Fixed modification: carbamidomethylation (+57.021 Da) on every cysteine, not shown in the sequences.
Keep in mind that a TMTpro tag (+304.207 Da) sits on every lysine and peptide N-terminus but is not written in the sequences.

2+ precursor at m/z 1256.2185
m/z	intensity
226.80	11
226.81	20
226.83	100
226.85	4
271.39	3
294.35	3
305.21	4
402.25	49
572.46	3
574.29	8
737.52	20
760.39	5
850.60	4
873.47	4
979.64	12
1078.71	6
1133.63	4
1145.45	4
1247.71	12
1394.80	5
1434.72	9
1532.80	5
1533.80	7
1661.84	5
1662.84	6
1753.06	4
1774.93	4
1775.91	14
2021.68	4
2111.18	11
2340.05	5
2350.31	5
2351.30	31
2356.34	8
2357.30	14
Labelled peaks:
402.25,y4
574.29,y6 +GD
760.39,y8 +SV
873.47,y9 +L
1532.80,y16
1661.84,y17 +E
1774.93,y18 +I
737.52,b1 +K
850.60,b2 +I
979.64,b3 +E
1078.71,b4 +V
1133.63,b17++
1247.71,prec-NH3++
305.21,cleaved tag
1533.80,y16 13C
1662.84,y17 13C
Sequence: KIEVSETGSVLSVGDGVAR - very high, 99%
Modified residues: only the fixed ones
Calculated monoisotopic mass: 2510.4201 Da
Mass error: +0.9 ppm
Explained intensity: 37%
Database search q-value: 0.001
Source protein: ATP synthase subunit alpha (atpA, Q6MGM5)
Precursor neutral mass: 2510.422 Da
Order taken from the database: S5-V10, S12-V13, G14-D15, G16-V17, A18-R19

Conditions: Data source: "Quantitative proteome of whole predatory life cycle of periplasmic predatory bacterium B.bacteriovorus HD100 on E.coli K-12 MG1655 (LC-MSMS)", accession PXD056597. Sample species: Bdellovibrio bacteriovorus HD100. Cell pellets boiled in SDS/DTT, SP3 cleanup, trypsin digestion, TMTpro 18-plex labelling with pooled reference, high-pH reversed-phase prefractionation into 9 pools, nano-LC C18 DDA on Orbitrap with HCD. Conditions of this sample: strain: HD100 and K-12 MG1655; material: cell pellet; genotype: wild type; medium: Ca/HEPES buffer. The digest was prepared with trypsin. Run on Orbitrap Fusion Lumos.